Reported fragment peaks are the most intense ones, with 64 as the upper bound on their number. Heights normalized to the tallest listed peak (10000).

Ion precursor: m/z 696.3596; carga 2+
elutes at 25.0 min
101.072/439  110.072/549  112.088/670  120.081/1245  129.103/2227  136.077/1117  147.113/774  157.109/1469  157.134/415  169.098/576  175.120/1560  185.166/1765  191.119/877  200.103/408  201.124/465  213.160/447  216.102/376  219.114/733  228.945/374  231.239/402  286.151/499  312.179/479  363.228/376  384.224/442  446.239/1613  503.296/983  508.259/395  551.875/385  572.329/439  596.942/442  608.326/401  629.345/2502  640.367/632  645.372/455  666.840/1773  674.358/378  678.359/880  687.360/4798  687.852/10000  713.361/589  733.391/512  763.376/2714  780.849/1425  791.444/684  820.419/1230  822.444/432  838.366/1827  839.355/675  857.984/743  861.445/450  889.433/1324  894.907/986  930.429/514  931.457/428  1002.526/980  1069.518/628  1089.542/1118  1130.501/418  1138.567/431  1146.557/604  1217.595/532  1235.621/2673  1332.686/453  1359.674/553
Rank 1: RPFIDMELSQR, probability 90%
Chemical formula: C60H98N18O18S | Calculated monoisotopic mass: 1390.7027 Da | Precursor mass error: +1.4 ppm | Explained intensity: 51% | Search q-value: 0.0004 | Precursor neutral mass: 1390.705 Da | Order not fixed by the main ion series: F3-D5, M6-E7
Peak identities: {"687.85": "precursor-NH3 2+", "687.36": "precursor-H2O 2+", "763.38": "y6", "1235.62": "y10", "629.35": "b5", "175.12": "y1", "157.11": "y1-H2O", "889.43": "b7", "120.08": "immonium F", "1089.54": "b9", "503.30": "y4", "1002.53": "b8", "112.09": "immonium R-NH3", "1217.60": "b10", "286.15": "y2-NH3", "201.12": "int LS", "101.07": "immonium Q", "1138.57": "y9"}
Another precursor seems to contribute: LAGHEAVIYDPAEKLGGKISSSIPSSR, 4+, precursor 696.38. Ions: y4 446.24, b5 508.26, b7 678.36, y7 733.39, b8 791.44, y8 820.42

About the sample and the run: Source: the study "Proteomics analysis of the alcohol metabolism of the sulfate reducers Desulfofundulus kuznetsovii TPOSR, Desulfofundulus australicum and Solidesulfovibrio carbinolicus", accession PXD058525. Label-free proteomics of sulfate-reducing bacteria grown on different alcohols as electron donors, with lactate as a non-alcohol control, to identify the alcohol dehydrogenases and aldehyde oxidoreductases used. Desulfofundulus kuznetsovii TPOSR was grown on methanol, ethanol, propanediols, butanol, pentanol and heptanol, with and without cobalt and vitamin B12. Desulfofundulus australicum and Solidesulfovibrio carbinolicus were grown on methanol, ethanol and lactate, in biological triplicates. Sample conditions: material: cells; genotype: wild type; treatment: electron donor: ethanol; dose: 20 mM; medium: sulfate basal medium with cobalt and vitamin B12; time: mid-exponential phase. The sample was digested using trypsin. Mass spectrometer: Orbitrap Exploris 480. Fragmentation method: HCD.